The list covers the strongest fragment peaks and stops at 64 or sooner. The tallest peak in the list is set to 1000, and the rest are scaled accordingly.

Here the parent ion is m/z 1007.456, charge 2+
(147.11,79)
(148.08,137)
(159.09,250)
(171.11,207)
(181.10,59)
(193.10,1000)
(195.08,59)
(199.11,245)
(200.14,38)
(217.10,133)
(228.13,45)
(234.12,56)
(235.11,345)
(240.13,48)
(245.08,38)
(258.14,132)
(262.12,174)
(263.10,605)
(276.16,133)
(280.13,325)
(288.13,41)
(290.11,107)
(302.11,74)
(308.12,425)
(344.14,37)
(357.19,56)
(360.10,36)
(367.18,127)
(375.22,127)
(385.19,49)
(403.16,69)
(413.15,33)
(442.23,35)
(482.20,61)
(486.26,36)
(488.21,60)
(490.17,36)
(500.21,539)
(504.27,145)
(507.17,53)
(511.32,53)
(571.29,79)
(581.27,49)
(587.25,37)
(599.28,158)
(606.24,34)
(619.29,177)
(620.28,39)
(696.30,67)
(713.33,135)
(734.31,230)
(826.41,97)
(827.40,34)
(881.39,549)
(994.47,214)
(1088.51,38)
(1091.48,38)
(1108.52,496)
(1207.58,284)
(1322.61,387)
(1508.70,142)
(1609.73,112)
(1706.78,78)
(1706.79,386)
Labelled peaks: 147.11 -> y1 +K; 276.16 -> y2 +E; 375.22 -> y3 +V; 504.27 -> y4 +E; 619.29 -> y5 +D; 734.31 -> y6 +D; 881.39 -> y7 +F; 994.47 -> y8 +I; 1108.52 -> y9 +N; 1207.58 -> y10 +V; 1322.61 -> y11 +D; 1508.70 -> y12 +W; 1609.73 -> y13 +T; 1706.79 -> y14 +P; 308.12 -> b2 +[+57.0215]-YS; 258.14 -> y2-H2O; 486.26 -> y4-H2O; 1091.48 -> y9-NH3; 290.11 -> b2-H2O; 488.21 -> b4-H2O; 193.10 -> a1; 280.13 -> a2; 171.11 -> int(PT-CO); 181.10 -> int(PT-H2O); 199.11 -> int(PT); 200.14 -> int(NI-CO); 228.13 -> int(NI); 235.11 -> int(FD-CO); 245.08 -> int(DE); 263.10 -> int(FD); 288.13 -> int(TW); 302.11 -> int(WD); 344.14 -> int(DEV); 360.10 -> int(DDE); 403.16 -> int(TWD); 442.23 -> int(DVNI); 500.21 -> int(PTWD); 507.17 -> int(FDDE); 599.28 -> int(PTWDV); 713.33 -> int(PTWDVN); 159.09 -> imm W
Proposed sequence: [+57.0215]-YSPTWDVNIFDDEVEK
Match probability: 70%
Not ruled out: another sequence or form (30%)

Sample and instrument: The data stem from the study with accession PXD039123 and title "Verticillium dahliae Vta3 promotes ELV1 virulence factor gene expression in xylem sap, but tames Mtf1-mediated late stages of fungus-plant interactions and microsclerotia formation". Sample: Verticillium dahliae JR2. Sample details: strain: JR2; material: mycelium; medium: potato dextrose medium; time: 5 days growth; extract: GFP-Trap pull-down eluate. The peptides result from digestion with trypsin. Instrument for these spectra: Q Exactive HF. Multiply charged fragments may be listed at their singly charged m/z, since the data were charge-deconvoluted.